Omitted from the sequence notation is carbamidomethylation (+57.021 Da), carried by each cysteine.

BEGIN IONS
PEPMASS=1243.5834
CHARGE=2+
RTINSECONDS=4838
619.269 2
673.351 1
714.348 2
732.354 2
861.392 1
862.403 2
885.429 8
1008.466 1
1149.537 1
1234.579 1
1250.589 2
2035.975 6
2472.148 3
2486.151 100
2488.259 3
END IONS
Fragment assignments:
673.351: y6
885.429: y8 +PD
1149.537: y10 +TY
1250.589: y11 +T
2035.975: y18
619.269: b6
732.354: b7 +L
861.392: b8 +E
1008.466: b9 +F
714.348: b7-H2O
1234.579: precursor-H2O 2+
2486.151: precursor
First choice: FSDTPALEFDLTTYPDNPSVEK (good, 90%)
Theoretical neutral mass: 2485.1537 Da
Intensity explained: 95%
Backbone bonds with an ion: 9 of 21
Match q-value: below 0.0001
Precursor neutral mass: 2485.152 Da
Residues whose order the peaks leave open: F1-T4, P5-A6, D10-L11, T13-Y14, P15-D16, N17-K22

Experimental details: The peptides result from digestion with trypsin. The instrument used was timsTOF Pro.